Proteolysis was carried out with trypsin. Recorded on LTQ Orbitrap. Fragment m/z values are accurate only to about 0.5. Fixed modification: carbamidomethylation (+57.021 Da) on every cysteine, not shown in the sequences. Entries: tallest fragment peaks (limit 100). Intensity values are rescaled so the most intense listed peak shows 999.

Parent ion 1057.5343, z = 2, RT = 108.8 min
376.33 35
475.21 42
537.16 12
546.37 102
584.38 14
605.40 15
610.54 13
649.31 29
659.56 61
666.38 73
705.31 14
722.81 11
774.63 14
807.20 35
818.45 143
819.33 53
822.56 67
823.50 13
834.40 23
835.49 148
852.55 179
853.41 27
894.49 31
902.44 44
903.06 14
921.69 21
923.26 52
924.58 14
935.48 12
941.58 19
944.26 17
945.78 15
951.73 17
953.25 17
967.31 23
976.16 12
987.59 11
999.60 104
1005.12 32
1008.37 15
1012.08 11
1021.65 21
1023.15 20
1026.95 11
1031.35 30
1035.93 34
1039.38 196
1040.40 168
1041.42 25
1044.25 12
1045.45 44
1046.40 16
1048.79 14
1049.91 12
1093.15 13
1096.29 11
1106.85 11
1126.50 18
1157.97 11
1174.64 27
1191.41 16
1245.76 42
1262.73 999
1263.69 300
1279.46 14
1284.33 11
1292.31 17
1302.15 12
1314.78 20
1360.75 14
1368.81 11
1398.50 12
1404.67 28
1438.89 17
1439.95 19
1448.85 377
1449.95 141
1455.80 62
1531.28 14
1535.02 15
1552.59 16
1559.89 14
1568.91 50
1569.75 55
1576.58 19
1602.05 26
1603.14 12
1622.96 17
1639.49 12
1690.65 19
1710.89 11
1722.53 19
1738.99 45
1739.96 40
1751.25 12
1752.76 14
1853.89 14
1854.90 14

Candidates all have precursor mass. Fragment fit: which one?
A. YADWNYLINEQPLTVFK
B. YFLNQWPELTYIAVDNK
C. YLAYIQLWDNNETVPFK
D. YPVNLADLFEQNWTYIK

Candidate B. Matching the b and y ions to the spectrum gives 3 for A, 21 for B, 3 for C and 4 for D.

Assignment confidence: 99%
Interpreted peaks: 1262.73 -> y11, 1448.85 -> y12, 1263.69 -> y11 iso1, 852.55 -> b6, 835.49 -> b6-NH3, 1449.95 -> y12 iso1, 546.37 -> y5, 666.38 -> b5, 822.56 -> y7, 1455.80 -> b11, 659.56 -> y6, 1569.75 -> b12 iso1, 1568.91 -> b12, 1738.99 -> b14, 1245.76 -> y11-NH3, 475.21 -> y4, 1739.96 -> b14 iso1, 376.33 -> y3, 649.31 -> b5-NH3, 853.41 -> b6 iso1, 1174.64 -> b9-NH3, 834.40 -> b6-H2O, 921.69 -> a7, 823.50 -> y7 iso1